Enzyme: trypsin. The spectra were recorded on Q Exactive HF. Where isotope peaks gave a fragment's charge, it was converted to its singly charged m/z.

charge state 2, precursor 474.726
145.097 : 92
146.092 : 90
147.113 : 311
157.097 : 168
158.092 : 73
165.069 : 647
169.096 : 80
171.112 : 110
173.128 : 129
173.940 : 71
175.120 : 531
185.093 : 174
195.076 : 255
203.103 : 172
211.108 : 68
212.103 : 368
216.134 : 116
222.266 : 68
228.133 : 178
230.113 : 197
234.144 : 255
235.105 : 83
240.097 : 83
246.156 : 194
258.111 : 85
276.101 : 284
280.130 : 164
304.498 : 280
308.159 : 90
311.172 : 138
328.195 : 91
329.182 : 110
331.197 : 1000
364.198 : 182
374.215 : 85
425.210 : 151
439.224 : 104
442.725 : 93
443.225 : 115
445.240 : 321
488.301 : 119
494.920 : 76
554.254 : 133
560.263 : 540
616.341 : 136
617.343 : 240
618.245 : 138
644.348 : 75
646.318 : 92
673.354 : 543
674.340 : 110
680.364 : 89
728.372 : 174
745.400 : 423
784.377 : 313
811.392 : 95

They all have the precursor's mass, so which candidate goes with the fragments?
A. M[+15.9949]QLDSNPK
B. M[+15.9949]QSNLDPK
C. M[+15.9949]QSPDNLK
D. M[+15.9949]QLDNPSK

M[+15.9949]QLDNPSK, candidate D.

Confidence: very strong
Annotated peaks: 147.113 [y1], 212.103 [b2-CH4SO], 216.134 [y2-H2O], 234.144 [y2], 276.101 [b2], 331.197 [y3], 442.725 [precursor-CH4SO++], 445.240 [y4], 554.254 [b5-CH4SO], 560.263 [y5], 618.245 [b5], 673.354 [y6], 784.377 [y7-NH3]